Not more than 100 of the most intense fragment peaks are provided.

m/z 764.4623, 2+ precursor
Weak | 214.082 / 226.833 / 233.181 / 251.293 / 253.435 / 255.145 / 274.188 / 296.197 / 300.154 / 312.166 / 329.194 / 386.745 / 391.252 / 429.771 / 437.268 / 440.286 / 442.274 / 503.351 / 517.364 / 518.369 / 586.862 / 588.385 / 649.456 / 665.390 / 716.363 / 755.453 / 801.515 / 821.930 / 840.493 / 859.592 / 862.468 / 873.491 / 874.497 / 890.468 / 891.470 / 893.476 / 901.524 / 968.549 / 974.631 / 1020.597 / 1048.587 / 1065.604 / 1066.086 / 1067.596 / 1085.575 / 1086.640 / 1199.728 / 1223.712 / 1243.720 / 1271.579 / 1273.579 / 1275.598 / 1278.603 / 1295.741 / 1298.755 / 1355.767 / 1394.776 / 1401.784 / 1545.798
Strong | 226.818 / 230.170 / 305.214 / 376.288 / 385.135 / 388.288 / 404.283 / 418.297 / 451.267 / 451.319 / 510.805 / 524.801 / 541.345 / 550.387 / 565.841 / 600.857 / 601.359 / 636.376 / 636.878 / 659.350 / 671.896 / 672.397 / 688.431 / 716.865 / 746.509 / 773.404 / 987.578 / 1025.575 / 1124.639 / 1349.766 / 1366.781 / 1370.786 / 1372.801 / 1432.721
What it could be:
  [TMTpro]-VVGQLGQ[Deamidated]VLGPR | 99%
Mods: a TMTpro tag on the N-terminus and deamidation on Q7
Cleavages seen: 8 of 11
Precursor neutral mass: 1526.910 Da
Residues the ladder does not order: G6-Q7, G10-R12
Assigned peaks:
ion	m/z
y2-NH3	255.145
whole tag	305.214
y3-NH3	312.166
y3	329.194
a1	376.288
b1	404.283
y4	442.274
b2	503.351
y5	541.345
b4	688.431
prec-H2O++	755.453
b5	801.515
y8	840.493
y9	968.549
b7	987.578
y10	1025.575
b8	1086.640
y11	1124.639
b9	1199.728

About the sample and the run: Proteolysis: trypsin. The spectra were recorded on Orbitrap Fusion Lumos.